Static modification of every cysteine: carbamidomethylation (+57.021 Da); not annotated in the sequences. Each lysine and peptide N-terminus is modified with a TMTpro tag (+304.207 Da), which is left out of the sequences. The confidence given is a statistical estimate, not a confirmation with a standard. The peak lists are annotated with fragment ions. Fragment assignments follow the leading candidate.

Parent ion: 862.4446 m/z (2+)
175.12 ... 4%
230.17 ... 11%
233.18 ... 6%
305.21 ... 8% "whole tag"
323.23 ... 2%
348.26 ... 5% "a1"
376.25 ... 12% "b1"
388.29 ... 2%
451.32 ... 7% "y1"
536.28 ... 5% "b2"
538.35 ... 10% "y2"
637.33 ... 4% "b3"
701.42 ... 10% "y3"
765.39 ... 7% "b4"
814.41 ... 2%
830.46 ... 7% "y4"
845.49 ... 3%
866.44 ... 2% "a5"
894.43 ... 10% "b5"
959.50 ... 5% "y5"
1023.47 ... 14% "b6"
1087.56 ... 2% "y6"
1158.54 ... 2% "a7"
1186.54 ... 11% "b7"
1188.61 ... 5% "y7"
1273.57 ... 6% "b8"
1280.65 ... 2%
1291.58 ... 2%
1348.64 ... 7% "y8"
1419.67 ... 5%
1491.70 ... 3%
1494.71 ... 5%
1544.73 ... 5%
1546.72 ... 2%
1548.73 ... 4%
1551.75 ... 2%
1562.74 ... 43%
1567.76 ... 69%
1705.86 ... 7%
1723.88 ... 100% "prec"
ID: ACTQEEYSK (confidence 0.99)
Formula: C61[13C]14H120N14[15N]4O25S; Monoisotopic mass: 1722.8744 Da; Precursor mass error: +0.2 ppm; Explained intensity: 57%; Organism: Python bivittatus; Residues the ladder does not order: none

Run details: Organism of origin: Python bivittatus. Sample conditions: material: heart ventricle tissue; mixed: pooled feeding timepoints (TMT multiplex). The proteins were cleaved with trypsin. The data come from Q Exactive HF-X. Where isotope peaks gave a fragment's charge, it was converted to its singly charged m/z.